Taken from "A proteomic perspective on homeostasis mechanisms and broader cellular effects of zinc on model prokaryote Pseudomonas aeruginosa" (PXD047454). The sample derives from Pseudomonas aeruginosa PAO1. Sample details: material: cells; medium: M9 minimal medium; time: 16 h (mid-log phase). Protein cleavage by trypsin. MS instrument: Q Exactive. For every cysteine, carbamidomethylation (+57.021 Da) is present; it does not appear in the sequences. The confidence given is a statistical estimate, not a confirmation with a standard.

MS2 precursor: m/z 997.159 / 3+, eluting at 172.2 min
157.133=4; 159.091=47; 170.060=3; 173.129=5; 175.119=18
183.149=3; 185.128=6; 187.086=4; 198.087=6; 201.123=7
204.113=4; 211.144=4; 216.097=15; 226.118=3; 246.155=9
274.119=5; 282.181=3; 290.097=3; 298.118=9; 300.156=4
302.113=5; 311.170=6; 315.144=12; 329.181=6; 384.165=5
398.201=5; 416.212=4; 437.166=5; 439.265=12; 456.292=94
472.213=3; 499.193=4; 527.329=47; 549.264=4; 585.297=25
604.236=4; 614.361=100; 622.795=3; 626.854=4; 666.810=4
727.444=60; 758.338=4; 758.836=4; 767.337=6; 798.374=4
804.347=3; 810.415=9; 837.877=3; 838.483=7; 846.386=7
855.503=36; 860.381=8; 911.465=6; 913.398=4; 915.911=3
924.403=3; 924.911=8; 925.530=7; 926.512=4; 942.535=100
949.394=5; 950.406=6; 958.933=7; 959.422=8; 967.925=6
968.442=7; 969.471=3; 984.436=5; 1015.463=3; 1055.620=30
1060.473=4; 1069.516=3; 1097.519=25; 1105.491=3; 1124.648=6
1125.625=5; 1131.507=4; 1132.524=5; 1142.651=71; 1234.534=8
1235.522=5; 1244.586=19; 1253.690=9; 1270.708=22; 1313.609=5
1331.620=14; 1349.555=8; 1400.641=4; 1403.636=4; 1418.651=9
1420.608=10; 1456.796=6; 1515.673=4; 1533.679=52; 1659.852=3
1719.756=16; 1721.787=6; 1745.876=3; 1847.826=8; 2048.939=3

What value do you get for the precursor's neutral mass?
2988.455 Da, the result of (m/z minus 1.00728) times 3.

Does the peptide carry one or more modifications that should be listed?
No, none to report.

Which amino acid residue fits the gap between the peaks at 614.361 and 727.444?
Gap: 113.083 | Match: leucine or isoleucine (L/I) | Residue mass: 113.084

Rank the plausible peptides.
IADERPQTGEFSSDWQSLSQLSAPLAR (high, 99%)

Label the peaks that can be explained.
| m/z | ion |
|---|---|
| 175.119 | y1 |
| 246.155 | y2 |
| 456.292 | y4 |
| 527.329 | y5 |
| 614.361 | y6 |
| 727.444 | y7 |
| 855.503 | y8 |
| 942.535 | y9 |
| 1055.620 | y10 |
| 1142.651 | y11 |
| 1270.708 | y12 |
| 1456.796 | y13 |
| 1745.876 | y16 |
| 185.128 | b2 |
| 300.156 | b3 |
| 585.297 | b5 |
| 810.415 | b7 |
| 1097.519 | b10 |
| 549.264 | b10 2+ |
| 1244.586 | b11 |
| 622.795 | b11 2+ |
| 1331.620 | b12 |
| 1418.651 | b13 |
| 1533.679 | b14 |
| 767.337 | b14 2+ |
| 1719.756 | b15 |
| 860.381 | b15 2+ |
| 1847.826 | b16 |
| 924.403 | b16 2+ |
| 967.925 | b17 2+ |
| 439.265 | y4-NH3 |
| 838.483 | y8-NH3 |
| 1124.648 | y11-H2O |
| 1125.625 | y11-NH3 |
| 1253.690 | y12-NH3 |
| 626.854 | y12-H2O 2+ |
| 1313.609 | b12-H2O |
| 1400.641 | b13-H2O |
| 1515.673 | b14-H2O |
| 758.338 | b14-H2O 2+ |
| 758.836 | b14-NH3 2+ |
| 959.422 | b17-NH3 2+ |
| 1015.463 | b18-H2O 2+ |
| 157.133 | a2 |
| 173.129 | internal SL-CO |
| 183.149 | internal PL-CO |
| 198.087 | internal QS-H2O |
| 201.123 | internal SL |
| 211.144 | internal PL |
| 216.097 | internal QS |
| 226.118 | internal PQ |
| 274.119 | internal DW-CO |
| 282.181 | internal APL |
| 290.097 | internal SSD |
| 302.113 | internal DW |
| 311.170 | internal QSL-H2O |
| 315.144 | internal WQ |
| 329.181 | internal QSL |
| 416.212 | internal QSLS |
| 437.166 | internal FSSD |
| 472.213 | internal ADER |
| 159.091 | immonium W |

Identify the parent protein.
Outer membrane protein assembly factor BamC (PA1011, Q9I4W2), residues 129 to 155.

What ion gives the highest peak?
The annotation at m/z 614.361 is y6, which stands for the last 6 residues (SAPLAR), charge 1+.

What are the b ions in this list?
b2, b3, b5, b7, b10, b11, b12, b13, b14, b15, b16 and b17.